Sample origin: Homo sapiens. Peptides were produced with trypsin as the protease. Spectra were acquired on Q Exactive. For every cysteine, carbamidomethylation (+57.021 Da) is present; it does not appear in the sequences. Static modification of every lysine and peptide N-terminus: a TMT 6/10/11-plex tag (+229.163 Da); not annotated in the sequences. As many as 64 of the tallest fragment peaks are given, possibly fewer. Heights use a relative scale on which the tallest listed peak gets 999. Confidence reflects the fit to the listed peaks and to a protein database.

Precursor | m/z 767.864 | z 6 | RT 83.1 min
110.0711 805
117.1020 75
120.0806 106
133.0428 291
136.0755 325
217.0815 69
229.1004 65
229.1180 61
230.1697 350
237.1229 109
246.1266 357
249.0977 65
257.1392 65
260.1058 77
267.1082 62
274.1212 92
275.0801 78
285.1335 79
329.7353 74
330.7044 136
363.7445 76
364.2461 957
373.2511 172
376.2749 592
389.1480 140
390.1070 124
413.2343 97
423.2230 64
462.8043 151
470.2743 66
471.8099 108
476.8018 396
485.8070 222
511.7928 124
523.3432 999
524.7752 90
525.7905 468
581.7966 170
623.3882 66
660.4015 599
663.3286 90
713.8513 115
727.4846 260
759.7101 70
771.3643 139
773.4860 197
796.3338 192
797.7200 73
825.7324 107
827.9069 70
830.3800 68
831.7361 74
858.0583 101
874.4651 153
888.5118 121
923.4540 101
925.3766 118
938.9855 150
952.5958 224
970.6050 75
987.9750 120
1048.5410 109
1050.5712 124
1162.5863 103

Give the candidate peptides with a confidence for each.
AKS(+79.97)PQPPVEEEDEHFDDTVVCLDTYNCDLHFK
Confidence: 99%

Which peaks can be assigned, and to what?
- y2, 523.3432
- b3-H3PO4^2, 364.2461
- imm. H, 110.0711
- y3, 660.4015
- y1, 376.2749
- b5^2, 525.7905
- b5-H3PO4^2, 476.8018
- internal CL-CO, 246.1266
- whole tag, 230.1697
- imm. Y, 136.0755
- imm. C(cam), 133.0428
- b3-H3PO4, 727.4846
- b5-H3PO4, 952.5958
- y4, 773.4860
- y7^2, 581.7966
- b12-H3PO4^2, 874.4651
- b13-H3PO4^2, 938.9855
- internal CLD, 389.1480
- y10^2, 771.3643
- y3^2, 330.7044
- internal NCD, 390.1070
- b5, 1050.5712
- y5, 888.5118
- b13^2, 987.9750
- y9^2, 713.8513
- y6, 1048.5410
- imm. F, 120.0806
- y7, 1162.5863
- b12^2, 923.4540
- b3^2, 413.2343
- internal CL, 274.1212
- y6^2, 524.7752
- y8^2, 663.3286
- internal HF, 285.1335
- internal NC, 275.0801
- internal VC, 260.1058
- b2^2, 329.7353
- y11^2, 827.9069
- internal DT, 217.0815
- b17^3, 830.3800
- b8-H3PO4^2, 623.3882
- internal HF-CO, 257.1392
- internal EH-H2O, 249.0977
- internal PPVE, 423.2230
- internal EH, 267.1082
- internal VE, 229.1180

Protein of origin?
Heterogeneous nuclear ribonucleoprotein U (HNRNPU, Q00839), residues 269 to 300.

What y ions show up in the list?
y1, y2, y3, y4, y5, y6, y7, y8, y9, y10 and y11.

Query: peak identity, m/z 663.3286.
Ion y8^2 is the peak at m/z 663.3286: the last 8 residues (YNCDLHFK), charge 2+.